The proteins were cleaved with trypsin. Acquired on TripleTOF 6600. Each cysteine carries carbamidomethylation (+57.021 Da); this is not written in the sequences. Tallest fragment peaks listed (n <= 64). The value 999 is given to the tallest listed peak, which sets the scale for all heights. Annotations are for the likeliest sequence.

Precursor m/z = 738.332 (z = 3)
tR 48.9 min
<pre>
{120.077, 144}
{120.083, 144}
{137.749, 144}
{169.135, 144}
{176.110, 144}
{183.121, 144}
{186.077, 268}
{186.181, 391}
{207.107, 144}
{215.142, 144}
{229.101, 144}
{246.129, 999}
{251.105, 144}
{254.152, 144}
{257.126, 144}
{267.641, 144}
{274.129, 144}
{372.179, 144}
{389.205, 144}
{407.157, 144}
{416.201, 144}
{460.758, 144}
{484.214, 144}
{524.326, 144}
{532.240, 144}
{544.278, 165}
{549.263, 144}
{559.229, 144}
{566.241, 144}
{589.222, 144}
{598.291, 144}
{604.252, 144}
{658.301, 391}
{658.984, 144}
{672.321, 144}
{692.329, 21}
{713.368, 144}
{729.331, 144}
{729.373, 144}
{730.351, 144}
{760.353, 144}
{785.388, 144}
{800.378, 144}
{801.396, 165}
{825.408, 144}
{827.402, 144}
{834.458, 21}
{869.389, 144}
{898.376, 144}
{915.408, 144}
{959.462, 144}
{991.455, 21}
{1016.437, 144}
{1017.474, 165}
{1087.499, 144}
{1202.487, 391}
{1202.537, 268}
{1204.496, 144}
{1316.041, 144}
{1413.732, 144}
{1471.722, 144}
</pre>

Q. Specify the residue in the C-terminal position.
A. Arginine (R).

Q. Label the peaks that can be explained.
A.
- y4, 544.278
- y6 +GG, 658.301
- y7 +A, 729.331
- y8 +A, 800.378
- y9 +D, 915.408
- y10 +T, 1016.437
- y11 +A, 1087.499
- y12 +D, 1202.537
- y17^2+, 869.389
- b2 +CL, 274.129
- b6, 604.252
- b8 +FF, 898.376
- y3-H2O, 389.205
- a2, 246.129
- int. AAGG, 257.126
- imm. F, 120.083

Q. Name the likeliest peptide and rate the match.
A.
1. CLSDAGFFLDATDAAGGHTMR (99%)

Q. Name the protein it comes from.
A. Pectin acetylesterase (VitviT2T_009700, A0ABY9C6F9), residues 215 to 235 (shared; other genes: 1).

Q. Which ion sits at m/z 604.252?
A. The peak at m/z 604.252 belongs to b6, i.e. the first 6 residues (CLSDAG), charge 1+.

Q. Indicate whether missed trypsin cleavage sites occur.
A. None present.

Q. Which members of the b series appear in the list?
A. b2, b6 and b8.